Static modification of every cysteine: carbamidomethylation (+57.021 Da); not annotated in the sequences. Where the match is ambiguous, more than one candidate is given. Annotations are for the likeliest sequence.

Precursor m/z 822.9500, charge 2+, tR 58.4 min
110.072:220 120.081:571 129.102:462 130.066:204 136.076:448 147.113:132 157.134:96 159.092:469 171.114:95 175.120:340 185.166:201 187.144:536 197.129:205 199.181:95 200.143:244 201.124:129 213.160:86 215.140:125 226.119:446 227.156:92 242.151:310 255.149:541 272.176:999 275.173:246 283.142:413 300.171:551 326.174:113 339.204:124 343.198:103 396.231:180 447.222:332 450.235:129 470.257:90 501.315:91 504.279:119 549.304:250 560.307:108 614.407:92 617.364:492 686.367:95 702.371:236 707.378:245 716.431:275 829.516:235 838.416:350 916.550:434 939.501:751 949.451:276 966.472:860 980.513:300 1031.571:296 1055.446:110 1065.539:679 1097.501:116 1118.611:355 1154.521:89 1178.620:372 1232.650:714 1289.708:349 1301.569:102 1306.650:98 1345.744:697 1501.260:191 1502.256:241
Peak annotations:
- 175.12: y1 +R
- 504.28: y4 +ESL
- 617.36: y5 +I
- 716.43: y6 +V
- 829.52: y7 +L
- 916.55: y8 +S
- 1031.57: y9 +D
- 1118.61: y10 +S
- 1232.65: y11 +N
- 1345.74: y12 +L
- 300.17: b2 +WL
- 272.18: a2
- 159.09: immonium W
Peptide: WLLNSDSLVIESLR (prob. 0.99)
Formula: C74H121N19O23 | Precursor error: -1.7 ppm | Explained intensity: 32% | Cleavages seen: 10 of 13 | Organism: Homo sapiens | Neutral mass: 1643.885 Da

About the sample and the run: Taxonomy: Homo sapiens. Fragmentation: HCD.